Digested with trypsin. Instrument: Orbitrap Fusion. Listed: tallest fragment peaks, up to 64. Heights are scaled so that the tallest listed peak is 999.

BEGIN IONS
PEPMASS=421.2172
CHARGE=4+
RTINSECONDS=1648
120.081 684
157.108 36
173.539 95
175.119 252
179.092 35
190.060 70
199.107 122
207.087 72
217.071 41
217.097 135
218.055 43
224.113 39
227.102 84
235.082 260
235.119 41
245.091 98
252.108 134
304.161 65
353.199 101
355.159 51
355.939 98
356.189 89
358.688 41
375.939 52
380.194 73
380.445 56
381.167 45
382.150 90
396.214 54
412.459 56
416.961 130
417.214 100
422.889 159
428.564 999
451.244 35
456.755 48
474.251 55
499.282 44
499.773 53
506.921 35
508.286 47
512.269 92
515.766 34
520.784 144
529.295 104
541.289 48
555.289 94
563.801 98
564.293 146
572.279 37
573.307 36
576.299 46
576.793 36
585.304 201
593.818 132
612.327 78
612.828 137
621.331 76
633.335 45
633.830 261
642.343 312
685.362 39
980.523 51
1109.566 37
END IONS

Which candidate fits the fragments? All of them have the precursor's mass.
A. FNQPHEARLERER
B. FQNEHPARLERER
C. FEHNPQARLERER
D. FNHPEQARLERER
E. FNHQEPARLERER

Answer D: FNHPEQARLERER. Count of matched b and y ions: 4 for A, 3 for B, 5 for C, 10 for D and 6 for E.

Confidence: confident
Fragment assignments: 120.081 (F immonium), 157.108 (y1-H2O+), 175.119 (y1+), 199.107 (int PE-CO), 224.113 (int NH-CO), 227.102 (int PE), 235.119 (int HP), 245.091 (b2-NH3+), 252.108 (int NH), 304.161 (y2+), 353.199 (y8+++), 355.159 (int PEQ), 355.939 (y11++++), 356.189 (y11++++ 13C), 381.167 (b3-H2O+), 382.150 (b3-NH3+), 396.214 (y9+++), 416.961 (parent-NH3++++), 417.214 (parent-NH3++++ 13C), 428.564 (y10+++), 456.755 (y7-NH3++), 474.251 (y11+++), 512.269 (y12+++), 520.784 (y8-NH3++), 529.295 (y8++), 572.279 (y4-NH3+), 585.304 (y9-NH3++), 593.818 (y9++), 633.335 (y10-H2O++), 633.830 (y10-NH3++), 642.343 (y10++), 685.362 (y5-NH3+)